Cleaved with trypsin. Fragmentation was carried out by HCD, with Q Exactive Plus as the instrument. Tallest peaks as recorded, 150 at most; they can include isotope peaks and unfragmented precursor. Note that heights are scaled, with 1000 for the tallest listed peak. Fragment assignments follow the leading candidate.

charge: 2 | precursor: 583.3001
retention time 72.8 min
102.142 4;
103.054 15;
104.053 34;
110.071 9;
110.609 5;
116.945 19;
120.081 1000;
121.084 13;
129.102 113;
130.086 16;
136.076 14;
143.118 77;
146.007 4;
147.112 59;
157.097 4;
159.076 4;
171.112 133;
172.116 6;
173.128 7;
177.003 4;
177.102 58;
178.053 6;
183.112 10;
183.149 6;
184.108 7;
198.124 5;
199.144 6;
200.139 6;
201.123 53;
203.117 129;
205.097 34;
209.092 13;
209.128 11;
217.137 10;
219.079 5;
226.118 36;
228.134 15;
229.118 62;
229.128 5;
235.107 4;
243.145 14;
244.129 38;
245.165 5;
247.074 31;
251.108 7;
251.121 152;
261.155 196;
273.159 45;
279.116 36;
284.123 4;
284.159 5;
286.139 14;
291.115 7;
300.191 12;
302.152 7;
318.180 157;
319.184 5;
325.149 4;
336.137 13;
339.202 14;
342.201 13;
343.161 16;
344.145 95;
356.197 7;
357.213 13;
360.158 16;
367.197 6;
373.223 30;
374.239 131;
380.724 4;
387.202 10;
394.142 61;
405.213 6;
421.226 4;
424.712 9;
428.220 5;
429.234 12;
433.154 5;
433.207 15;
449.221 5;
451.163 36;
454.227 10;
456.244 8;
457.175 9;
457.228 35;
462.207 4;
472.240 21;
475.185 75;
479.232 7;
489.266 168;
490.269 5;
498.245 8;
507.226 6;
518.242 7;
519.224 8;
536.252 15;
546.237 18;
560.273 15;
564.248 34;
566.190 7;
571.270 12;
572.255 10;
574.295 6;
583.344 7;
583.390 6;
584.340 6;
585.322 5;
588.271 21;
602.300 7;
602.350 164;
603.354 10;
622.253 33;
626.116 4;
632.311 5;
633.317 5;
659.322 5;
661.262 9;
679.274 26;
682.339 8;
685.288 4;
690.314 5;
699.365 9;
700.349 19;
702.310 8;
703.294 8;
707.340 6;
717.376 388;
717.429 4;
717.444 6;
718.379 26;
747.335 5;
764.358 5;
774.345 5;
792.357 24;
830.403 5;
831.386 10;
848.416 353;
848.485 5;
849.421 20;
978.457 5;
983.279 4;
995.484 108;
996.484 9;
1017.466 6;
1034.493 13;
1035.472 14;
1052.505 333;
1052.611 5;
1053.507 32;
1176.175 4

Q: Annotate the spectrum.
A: 120.081 immonium F, 717.376 y6, 848.416 y7, 1052.505 y9, 261.155 y2, 489.266 y4, 602.350 y5, 318.180 b3, 251.121 internal FM-CO, 171.112 b2, 374.239 y3, 129.102 y1-H2O, 995.484 y8, 344.145 internal DID, 143.118 a2, 475.185 internal MDID, 229.118 internal DI, 394.142 internal FMD, 147.112 y1, 177.102 internal GF-CO, 201.123 internal DI-CO, 244.129 y2-NH3, 451.163 internal GFMD, 279.116 internal FM, 457.228 internal DIDL, 564.248 b5, 205.097 internal GF, 104.053 immonium M, 1053.507 y9 isotope, 247.074 internal MD, 718.379 y6 isotope, 792.357 b7, 472.240 y4-NH3, 849.421 y7 isotope, 700.349 y6-NH3, 546.237 b5-H2O, 360.158 internal MDI, 343.161 internal DLN, 130.086 y1-NH3, 536.252 a5, 228.134 internal LN, 1035.472 y9-NH3, 243.145 y2-H2O, 121.084 immonium F isotope, 336.137 internal GFM, 1034.493 y9-H2O, 342.201 internal IDL, 357.213 y3-NH3, 603.354 y5 isotope, 831.386 y7-NH3, 699.365 y6-H2O, 424.712 y7++, 996.484 y8 isotope, 456.244 internal IDLN, 498.245 y8++, 518.242 y9-NH3++, 507.226 internal FMDI, 172.116 b2 isotope, 200.139 internal LN-CO, 574.295 prec-H2O++, 830.403 y7-H2O, 449.221 b4, 219.079 internal MD-CO, 490.269 y4 isotope, 319.184 b3 isotope, 774.345 b7-H2O, 978.457 y8-NH3, 659.322 b6-H2O, 764.358 a7, 585.322 y5-NH3, 421.226 a4

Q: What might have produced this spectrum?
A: LGFMDIDLNK, probability 99%

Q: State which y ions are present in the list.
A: y1, y2, y3, y4, y5, y6, y7, y8 and y9.

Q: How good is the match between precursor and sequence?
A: The calculated m/z is 583.2997, so the error is +0.6 ppm.

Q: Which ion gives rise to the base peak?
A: The peak at m/z 120.081 belongs to immonium F, i.e. the immonium ion of phenylalanine.